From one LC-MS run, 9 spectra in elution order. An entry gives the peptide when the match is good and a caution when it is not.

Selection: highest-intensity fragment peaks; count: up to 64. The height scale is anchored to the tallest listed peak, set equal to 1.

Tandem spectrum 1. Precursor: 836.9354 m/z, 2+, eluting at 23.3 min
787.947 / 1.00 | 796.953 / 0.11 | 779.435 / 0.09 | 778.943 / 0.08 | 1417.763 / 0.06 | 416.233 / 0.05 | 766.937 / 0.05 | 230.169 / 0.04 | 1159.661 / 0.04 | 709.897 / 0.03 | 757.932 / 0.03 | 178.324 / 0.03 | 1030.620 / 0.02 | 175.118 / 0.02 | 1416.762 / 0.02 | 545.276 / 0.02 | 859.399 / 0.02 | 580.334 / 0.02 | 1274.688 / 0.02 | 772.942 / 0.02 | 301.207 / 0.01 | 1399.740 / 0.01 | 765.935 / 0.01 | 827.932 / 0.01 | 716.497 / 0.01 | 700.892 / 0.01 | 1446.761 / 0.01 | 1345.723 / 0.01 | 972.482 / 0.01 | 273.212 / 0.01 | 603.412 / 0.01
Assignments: {"175.118": "y1", "603.412": "y3", "716.497": "y4", "301.207": "b1", "416.233": "b2", "545.276": "b3", "1030.620": "y8-98", "1159.661": "y9-98", "580.334": "y9-98^2", "1274.688": "y10-98", "859.399": "b7-98", "972.482": "b8-98", "700.892": "b10-98^2", "273.212": "a1", "787.947": "p-98^2", "827.932": "p-18^2", "230.169": "whole tag"}
Proposed peptides:
- [+229.1629]-ADES[+79.9663]TGSIAK[+229.1629]R	0.50
- [+229.1629]-ADESTGS[+79.9663]IAK[+229.1629]R	0.30
- [+229.1629]-ADEST[+79.9663]GSIAK[+229.1629]R	0.20

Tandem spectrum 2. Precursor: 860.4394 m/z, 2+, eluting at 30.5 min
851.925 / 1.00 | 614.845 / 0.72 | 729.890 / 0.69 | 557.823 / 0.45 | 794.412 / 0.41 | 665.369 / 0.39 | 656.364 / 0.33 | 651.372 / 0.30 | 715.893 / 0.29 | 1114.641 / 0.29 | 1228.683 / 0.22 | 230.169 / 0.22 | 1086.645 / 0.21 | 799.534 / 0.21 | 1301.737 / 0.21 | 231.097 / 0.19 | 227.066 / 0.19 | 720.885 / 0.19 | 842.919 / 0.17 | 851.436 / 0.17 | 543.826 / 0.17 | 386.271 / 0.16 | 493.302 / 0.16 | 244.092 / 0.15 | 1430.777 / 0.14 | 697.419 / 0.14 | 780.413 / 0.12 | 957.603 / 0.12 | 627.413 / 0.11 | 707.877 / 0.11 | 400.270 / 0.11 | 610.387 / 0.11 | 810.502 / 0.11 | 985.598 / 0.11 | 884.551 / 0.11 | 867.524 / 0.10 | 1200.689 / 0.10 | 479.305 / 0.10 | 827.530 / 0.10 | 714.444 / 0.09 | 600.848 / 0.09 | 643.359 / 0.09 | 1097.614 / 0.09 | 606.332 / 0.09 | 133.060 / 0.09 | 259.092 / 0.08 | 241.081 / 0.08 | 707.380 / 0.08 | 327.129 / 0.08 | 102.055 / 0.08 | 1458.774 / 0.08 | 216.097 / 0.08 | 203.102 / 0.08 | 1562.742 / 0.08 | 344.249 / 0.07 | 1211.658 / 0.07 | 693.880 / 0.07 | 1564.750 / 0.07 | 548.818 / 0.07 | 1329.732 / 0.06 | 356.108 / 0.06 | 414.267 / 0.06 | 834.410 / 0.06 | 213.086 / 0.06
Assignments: {"133.060": "y1", "386.271": "b1", "627.413": "b3", "714.444": "b4", "827.530": "b5", "884.551": "b6", "985.598": "b7", "493.302": "b7^2", "1114.641": "b8", "557.823": "b8^2", "1228.683": "b9", "614.845": "b9^2", "1329.732": "b10", "665.369": "b10^2", "1458.774": "b11", "729.890": "b11^2", "794.412": "b12^2", "244.092": "y2-18", "610.387": "b3-17", "697.419": "b4-17", "810.502": "b5-17", "867.524": "b6-17", "1097.614": "b8-17", "548.818": "b8-18^2", "1211.658": "b9-17", "606.332": "b9-17^2", "656.364": "b10-18^2", "720.885": "b11-18^2", "799.534": "a5", "957.603": "a7", "1086.645": "a8", "1200.689": "a9", "1301.737": "a10", "1430.777": "a11", "851.436": "p-18^2", "851.925": "p-17^2", "203.102": "int. TE-28", "213.086": "int. TE-18", "216.097": "int. QS", "231.097": "int. TE", "241.081": "int. EE-18", "259.092": "int. EE", "102.055": "imm. E", "230.169": "whole tag"}
Proposed peptides:
- [+229.1629]-RLQSIGTENTEEN	0.99
Calculated monoisotopic mass: 1718.8638 Da | Bond coverage: 11 of 12 | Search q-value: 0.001 | Termini: one end was not made by the enzyme | Residues the ladder does not order: L2-Q3

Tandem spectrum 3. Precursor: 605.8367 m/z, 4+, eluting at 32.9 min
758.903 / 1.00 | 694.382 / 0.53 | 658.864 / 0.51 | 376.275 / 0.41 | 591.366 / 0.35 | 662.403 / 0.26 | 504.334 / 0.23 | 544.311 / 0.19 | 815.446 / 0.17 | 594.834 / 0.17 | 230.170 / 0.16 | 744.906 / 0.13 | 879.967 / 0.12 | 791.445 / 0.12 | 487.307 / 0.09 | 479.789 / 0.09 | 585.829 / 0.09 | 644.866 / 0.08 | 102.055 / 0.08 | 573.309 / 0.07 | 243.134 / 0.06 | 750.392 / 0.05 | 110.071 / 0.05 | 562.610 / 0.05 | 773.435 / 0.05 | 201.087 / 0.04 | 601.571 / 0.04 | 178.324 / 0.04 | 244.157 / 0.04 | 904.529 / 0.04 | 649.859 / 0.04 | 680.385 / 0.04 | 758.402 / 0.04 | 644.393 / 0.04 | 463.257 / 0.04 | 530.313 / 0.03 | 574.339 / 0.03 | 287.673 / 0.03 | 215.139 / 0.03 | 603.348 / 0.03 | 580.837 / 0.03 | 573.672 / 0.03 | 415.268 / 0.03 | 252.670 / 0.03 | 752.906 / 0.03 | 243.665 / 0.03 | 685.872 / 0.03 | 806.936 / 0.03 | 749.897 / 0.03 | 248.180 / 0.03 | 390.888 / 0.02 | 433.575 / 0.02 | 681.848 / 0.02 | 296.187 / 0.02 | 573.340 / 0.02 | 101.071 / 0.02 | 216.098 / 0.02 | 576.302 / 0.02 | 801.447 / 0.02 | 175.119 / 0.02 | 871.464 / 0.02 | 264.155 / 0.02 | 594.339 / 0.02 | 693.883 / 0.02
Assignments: {"376.275": "y1", "504.334": "y2", "252.670": "y2^2", "591.366": "y3", "296.187": "y3^2", "662.403": "y4", "791.445": "y5", "904.529": "y6", "415.268": "b3^2", "479.789": "b4^2", "544.311": "b5^2", "594.834": "b6^2", "658.864": "b7^2", "694.382": "b8^2", "758.903": "b9^2", "815.446": "b10^2", "879.967": "b11^2", "487.307": "y2-17", "244.157": "y2-17^2", "574.339": "y3-17", "287.673": "y3-17^2", "644.393": "y4-18", "773.435": "y5-18", "585.829": "b6-18^2", "649.859": "b7-18^2", "685.872": "b8-17^2", "749.897": "b9-18^2", "750.392": "b9-17^2", "806.936": "b10-17^2", "201.087": "int. AE", "215.139": "int. EL-28", "216.098": "int. SQ", "243.134": "int. EL", "101.071": "imm. Q", "102.055": "imm. E", "230.170": "whole tag"}
Proposed peptides:
- [+229.1629]-QK[+229.1629]NEETQAELEASQK[+229.1629]	0.75
- anything else	0.25

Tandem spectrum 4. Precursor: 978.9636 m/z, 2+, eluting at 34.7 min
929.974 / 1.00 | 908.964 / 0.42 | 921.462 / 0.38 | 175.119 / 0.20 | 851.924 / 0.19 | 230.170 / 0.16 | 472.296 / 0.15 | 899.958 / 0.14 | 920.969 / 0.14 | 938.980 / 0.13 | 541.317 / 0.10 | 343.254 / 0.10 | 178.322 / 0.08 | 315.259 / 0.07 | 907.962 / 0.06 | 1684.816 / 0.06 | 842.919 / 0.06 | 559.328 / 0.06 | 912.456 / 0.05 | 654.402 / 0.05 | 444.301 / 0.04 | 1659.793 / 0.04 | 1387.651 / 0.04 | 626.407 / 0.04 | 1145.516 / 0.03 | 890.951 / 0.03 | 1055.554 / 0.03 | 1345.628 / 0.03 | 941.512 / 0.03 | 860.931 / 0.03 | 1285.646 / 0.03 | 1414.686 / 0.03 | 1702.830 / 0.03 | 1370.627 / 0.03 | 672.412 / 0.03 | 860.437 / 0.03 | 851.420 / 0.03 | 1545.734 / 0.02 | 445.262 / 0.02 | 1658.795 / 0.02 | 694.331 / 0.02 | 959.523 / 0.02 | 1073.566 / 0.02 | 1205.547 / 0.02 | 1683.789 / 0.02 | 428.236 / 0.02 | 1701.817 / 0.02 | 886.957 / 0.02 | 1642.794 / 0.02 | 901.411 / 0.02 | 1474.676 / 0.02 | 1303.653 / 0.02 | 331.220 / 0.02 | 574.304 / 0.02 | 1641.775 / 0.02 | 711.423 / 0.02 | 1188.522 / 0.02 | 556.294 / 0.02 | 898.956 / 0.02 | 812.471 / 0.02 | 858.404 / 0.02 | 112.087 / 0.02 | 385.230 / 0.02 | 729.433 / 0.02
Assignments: {"175.119": "y1", "331.220": "y2", "445.262": "y3", "574.304": "y4", "1205.547": "y10", "343.254": "b1", "472.296": "b2", "428.236": "y3-17", "556.294": "y4-18", "901.411": "y7-17", "1188.522": "y10-17", "1387.651": "y12-98", "694.331": "y12-98^2", "541.317": "b3-98", "654.402": "b4-98", "711.423": "b5-98", "812.471": "b6-98", "941.512": "b7-98", "1055.554": "b8-98", "1285.646": "b10-98", "1414.686": "b11-98", "842.919": "b13-98^2", "315.259": "a1", "444.301": "a2", "929.974": "p-98^2", "112.087": "imm. R-17", "230.170": "whole tag"}
Proposed peptides:
- [+229.1629]-LQ[+0.9840]S[+79.9663]IGTENTEENRR	0.90
Calculated monoisotopic mass: 1955.9153 Da | Bond coverage: 7 of 13 | Residues the ladder does not order: S3-I4, G5-E10

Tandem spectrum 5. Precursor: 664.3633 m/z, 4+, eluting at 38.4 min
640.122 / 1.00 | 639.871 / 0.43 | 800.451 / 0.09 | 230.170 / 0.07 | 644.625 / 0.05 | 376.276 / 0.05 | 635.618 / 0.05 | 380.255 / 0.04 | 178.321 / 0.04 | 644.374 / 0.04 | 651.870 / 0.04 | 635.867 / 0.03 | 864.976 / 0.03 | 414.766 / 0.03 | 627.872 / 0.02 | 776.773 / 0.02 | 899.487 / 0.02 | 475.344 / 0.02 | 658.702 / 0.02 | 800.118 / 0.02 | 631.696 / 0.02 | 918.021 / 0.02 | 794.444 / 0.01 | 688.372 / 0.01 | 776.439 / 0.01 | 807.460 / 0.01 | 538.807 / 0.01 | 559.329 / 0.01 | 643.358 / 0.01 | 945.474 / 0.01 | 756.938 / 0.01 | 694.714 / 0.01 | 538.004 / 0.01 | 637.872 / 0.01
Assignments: {"376.276": "y1", "475.344": "y2", "380.255": "y4^2", "559.329": "b3", "688.372": "b4", "945.474": "b6", "651.870": "b7^2", "756.938": "b9^2", "414.766": "y5-18^2", "627.872": "y9-98^2", "643.358": "b7-17^2", "899.487": "b12-98^2", "639.871": "p-98^4", "230.170": "whole tag", "640.122": "p-98^4+i"}
Proposed peptides:
- [+229.1629]-SIEEQQ[+0.9840]K[+229.1629]PLT[+79.9663]DSQRVK[+229.1629]	0.45
- [+229.1629]-SIEEQ[+0.9840]QK[+229.1629]PLT[+79.9663]DSQRVK[+229.1629]	0.40
- anything else	0.15

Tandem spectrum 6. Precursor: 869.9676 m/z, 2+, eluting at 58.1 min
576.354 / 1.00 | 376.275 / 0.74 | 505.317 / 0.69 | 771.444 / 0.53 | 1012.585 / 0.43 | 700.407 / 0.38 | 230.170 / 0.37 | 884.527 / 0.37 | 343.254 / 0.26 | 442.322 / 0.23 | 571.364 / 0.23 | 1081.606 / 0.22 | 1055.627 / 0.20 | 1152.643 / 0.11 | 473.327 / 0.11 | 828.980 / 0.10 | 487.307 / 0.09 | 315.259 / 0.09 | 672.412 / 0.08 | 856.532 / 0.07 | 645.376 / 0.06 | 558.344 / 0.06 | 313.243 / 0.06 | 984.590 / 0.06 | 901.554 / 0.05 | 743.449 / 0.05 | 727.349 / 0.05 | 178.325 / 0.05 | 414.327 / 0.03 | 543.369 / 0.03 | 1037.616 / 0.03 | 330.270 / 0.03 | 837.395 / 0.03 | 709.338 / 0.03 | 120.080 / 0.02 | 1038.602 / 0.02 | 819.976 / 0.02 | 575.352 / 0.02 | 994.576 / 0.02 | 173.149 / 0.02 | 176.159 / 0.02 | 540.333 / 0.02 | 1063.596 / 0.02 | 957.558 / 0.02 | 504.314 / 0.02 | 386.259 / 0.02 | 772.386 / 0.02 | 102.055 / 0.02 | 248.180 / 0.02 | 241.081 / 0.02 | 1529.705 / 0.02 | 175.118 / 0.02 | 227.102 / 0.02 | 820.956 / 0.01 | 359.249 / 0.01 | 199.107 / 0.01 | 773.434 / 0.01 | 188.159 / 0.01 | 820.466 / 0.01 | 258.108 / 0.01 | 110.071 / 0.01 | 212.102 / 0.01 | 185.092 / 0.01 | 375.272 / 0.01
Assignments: {"376.275": "y1", "505.317": "y2", "576.354": "y3", "343.254": "b1", "442.322": "b2", "571.364": "b3", "700.407": "b4", "771.444": "b5", "884.527": "b6", "1012.585": "b7", "359.249": "y1-17", "487.307": "y2-18", "558.344": "y3-18", "994.576": "b7-18", "315.259": "a1", "414.327": "a2", "543.369": "a3", "672.412": "a4", "743.449": "a5", "856.532": "a6", "984.590": "a7", "102.055": "imm. E", "230.170": "whole tag"}
Proposed peptides:
- [+229.1629]-LVEEAIQC[+45.9877]AEK[+229.1629] isolated at M+2	0.99
Calculated monoisotopic mass: 1735.9254 Da | Bond coverage: 10 of 10 | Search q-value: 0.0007 | Residues the ladder does not order: none

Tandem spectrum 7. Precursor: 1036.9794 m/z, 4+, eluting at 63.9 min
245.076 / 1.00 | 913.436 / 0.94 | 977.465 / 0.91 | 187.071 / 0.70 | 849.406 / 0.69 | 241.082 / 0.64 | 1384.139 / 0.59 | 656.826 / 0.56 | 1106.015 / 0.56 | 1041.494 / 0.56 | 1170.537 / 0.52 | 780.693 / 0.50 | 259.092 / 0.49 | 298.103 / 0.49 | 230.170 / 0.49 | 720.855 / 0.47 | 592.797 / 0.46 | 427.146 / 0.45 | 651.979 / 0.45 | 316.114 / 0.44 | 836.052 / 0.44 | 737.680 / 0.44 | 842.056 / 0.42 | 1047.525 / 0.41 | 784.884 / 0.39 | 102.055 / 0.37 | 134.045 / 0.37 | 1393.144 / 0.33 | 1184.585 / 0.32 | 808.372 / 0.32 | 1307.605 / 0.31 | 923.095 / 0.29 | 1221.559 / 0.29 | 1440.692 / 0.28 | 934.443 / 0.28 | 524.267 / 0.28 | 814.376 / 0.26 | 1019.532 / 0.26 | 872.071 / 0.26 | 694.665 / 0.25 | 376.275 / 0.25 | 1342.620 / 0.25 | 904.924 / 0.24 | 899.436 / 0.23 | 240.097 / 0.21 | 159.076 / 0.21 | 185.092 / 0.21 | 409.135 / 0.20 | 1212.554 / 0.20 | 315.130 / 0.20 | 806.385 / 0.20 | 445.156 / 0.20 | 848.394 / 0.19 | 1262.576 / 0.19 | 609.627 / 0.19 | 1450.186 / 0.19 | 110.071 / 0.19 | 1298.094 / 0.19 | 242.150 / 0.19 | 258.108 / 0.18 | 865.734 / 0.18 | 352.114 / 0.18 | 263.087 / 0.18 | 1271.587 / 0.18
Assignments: {"134.045": "y1", "263.087": "y2", "806.385": "b5", "934.443": "b6", "1047.525": "b7", "524.267": "b7^2", "1184.585": "b8", "592.797": "b8^2", "656.826": "b9^2", "1440.692": "b10", "720.855": "b10^2", "784.884": "b11^2", "849.406": "b12^2", "913.436": "b13^2", "977.465": "b14^2", "651.979": "b14^3", "1041.494": "b15^2", "694.665": "b15^3", "1106.015": "b16^2", "737.680": "b16^3", "1170.537": "b17^2", "780.693": "b17^3", "814.376": "b18^3", "1271.587": "b19^2", "1342.620": "b21^2", "1393.144": "b22^2", "245.076": "y2-18", "904.924": "b13-17^2", "1212.554": "b18-17^2", "1262.576": "b19-18^2", "1298.094": "b20-18^2", "1384.139": "b22-18^2", "1019.532": "a7", "159.076": "int. GE-28", "187.071": "int. GE", "240.097": "int. EQ-18", "241.082": "int. EE-18", "242.150": "int. QL", "258.108": "int. EQ", "259.092": "int. EE", "298.103": "int. GEE-18", "315.130": "int. QGE", "316.114": "int. GEE", "445.156": "int. GEEE", "102.055": "imm. E", "110.071": "imm. H", "230.170": "whole tag"}
Proposed peptides:
- [+229.1629]-RAAC[+45.9877]EQLHQQQQ[+0.9840]QQQEETTAATLLLQGEEEGEED	0.85
- [+229.1629]-RAAC[+45.9877]EQLHQQQQQ[+0.9840]QQEETTAATLLLQGEEEGEED	0.05
- [+229.1629]-RAAC[+45.9877]EQLHQQQ[+0.9840]QQQQEETTAATLLLQGEEEGEED	0.05
Calculated monoisotopic mass: 4143.8800 Da | Bond coverage: 19 of 33 | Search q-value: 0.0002 | Residues the ladder does not order: R1-E5, L23-E32

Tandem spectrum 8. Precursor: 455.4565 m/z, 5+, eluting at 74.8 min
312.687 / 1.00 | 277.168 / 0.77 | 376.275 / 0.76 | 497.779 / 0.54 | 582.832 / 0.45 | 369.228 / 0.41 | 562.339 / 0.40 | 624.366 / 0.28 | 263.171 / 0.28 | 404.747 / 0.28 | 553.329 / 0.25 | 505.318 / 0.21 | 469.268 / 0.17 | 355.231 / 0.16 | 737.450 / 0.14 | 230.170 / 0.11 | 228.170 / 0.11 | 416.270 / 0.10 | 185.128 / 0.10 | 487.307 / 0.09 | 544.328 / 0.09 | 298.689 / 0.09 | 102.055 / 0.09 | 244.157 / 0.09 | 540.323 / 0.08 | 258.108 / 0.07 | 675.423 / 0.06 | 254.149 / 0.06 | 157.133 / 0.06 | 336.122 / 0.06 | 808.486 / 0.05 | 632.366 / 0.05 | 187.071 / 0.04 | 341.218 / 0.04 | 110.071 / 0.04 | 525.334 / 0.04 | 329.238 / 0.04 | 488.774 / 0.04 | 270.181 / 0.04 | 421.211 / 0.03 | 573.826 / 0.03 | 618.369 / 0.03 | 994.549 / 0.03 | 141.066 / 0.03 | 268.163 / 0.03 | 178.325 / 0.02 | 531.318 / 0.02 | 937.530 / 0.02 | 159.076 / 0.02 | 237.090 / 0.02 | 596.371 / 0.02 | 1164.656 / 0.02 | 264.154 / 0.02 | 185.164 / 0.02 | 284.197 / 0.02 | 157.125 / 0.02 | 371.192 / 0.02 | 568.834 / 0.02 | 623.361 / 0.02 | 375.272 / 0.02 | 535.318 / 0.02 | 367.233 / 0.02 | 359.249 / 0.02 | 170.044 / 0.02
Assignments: {"376.275": "y1", "505.318": "y2", "562.339": "y3", "675.423": "y4", "329.238": "b1", "416.270": "b2", "553.329": "b3", "277.168": "b3^2", "624.366": "b4", "312.687": "b4^2", "737.450": "b5", "369.228": "b5^2", "808.486": "b6", "404.747": "b6^2", "937.530": "b7", "469.268": "b7^2", "994.549": "b8", "497.779": "b8^2", "1164.656": "b10", "582.832": "b10^2", "632.366": "b11^2", "359.249": "y1-17", "487.307": "y2-18", "244.157": "y2-18^2", "544.328": "y3-18", "535.318": "b3-18", "268.163": "b3-18^2", "488.774": "b8-18^2", "573.826": "b10-18^2", "623.361": "b11-18^2", "525.334": "a3", "596.371": "a4", "157.133": "int. AL-28", "159.076": "int. EG-28", "185.128": "int. AL", "187.071": "int. EG", "258.108": "int. AEG", "270.181": "int. LGV", "284.197": "int. VIA", "341.218": "int. GVIA", "371.192": "int. LAEG", "102.055": "imm. E", "110.071": "imm. H", "230.170": "whole tag"}
Proposed peptides:
- [+229.1629]-VSHALAEGLGVIAC[+45.9877]IGEK[+229.1629] isolated at M+2	0.99
Calculated monoisotopic mass: 2270.2532 Da | Bond coverage: 14 of 17 | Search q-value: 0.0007 | Residues the ladder does not order: L9-G10, I12-C14

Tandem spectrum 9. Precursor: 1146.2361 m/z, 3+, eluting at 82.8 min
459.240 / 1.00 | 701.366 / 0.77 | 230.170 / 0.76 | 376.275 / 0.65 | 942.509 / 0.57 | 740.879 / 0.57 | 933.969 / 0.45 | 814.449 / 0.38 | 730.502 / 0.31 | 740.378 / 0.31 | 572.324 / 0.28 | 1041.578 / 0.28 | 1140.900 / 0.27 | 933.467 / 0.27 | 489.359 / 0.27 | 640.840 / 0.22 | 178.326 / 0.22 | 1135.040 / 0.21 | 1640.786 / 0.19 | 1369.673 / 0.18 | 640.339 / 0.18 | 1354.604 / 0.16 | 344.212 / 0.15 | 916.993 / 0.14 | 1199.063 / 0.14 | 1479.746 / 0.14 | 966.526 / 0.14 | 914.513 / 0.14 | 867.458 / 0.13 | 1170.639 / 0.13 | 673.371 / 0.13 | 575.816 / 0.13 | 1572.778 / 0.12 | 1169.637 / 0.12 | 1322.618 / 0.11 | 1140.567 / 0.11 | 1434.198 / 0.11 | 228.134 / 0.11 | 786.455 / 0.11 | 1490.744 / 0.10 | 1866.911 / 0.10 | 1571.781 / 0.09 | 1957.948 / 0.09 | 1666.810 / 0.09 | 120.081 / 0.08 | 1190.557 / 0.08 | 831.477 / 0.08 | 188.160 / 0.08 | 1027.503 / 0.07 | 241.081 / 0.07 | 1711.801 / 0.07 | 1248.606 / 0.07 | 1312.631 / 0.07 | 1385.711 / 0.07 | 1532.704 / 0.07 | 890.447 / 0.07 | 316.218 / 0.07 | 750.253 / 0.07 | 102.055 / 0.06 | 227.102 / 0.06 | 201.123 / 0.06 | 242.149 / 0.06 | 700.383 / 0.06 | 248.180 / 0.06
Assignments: {"376.275": "y1", "489.359": "y2", "730.502": "y4", "575.816": "y7^2", "640.339": "y8^2", "1479.746": "y10", "740.378": "y10^2", "933.467": "y14^2", "344.212": "b1", "459.240": "b2", "572.324": "b3", "701.366": "b4", "814.449": "b5", "942.509": "b6", "1041.578": "b7", "1169.637": "b8", "1385.711": "b10", "1571.781": "b12", "1957.948": "b16", "1640.786": "b13-18", "316.218": "a1", "673.371": "a4", "786.455": "a5", "914.513": "a6", "1140.567": "p-17^3", "201.123": "int. SL", "228.134": "int. QV", "242.149": "int. LQ", "102.055": "imm. E", "230.170": "whole tag", "640.840": "y8^2+i", "933.969": "y14^2+i", "1140.900": "p-17^3+i", "1170.639": "b8+i", "1572.778": "b12+i"}
Proposed peptides:
- [+229.1629]-NDLQ[+0.9840]LQVQSEADSLADAEERC[+45.9877]DQLIK[+229.1629]	0.99
Calculated monoisotopic mass: 3435.6903 Da | Bond coverage: 16 of 25 | Residues the ladder does not order: S9-E10, A11-D12, S13-D16, A17-E18, R20-D22, Q23-L24

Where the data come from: Source species: Mus musculus. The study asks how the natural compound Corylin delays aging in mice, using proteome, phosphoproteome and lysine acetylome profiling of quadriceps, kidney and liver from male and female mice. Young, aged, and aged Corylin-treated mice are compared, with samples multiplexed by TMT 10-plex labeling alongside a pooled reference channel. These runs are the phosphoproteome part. Sample conditions: strain: C57BL/6J; material: quadriceps muscle; extract: TiO2 phosphopeptide enrichment (acetyl-lysine flow-through); sex: female; mixed groups: young, aged, aged + Corylin, pooled reference. Enzyme used for proteolysis: trypsin. MS instrument: Orbitrap Fusion Lumos.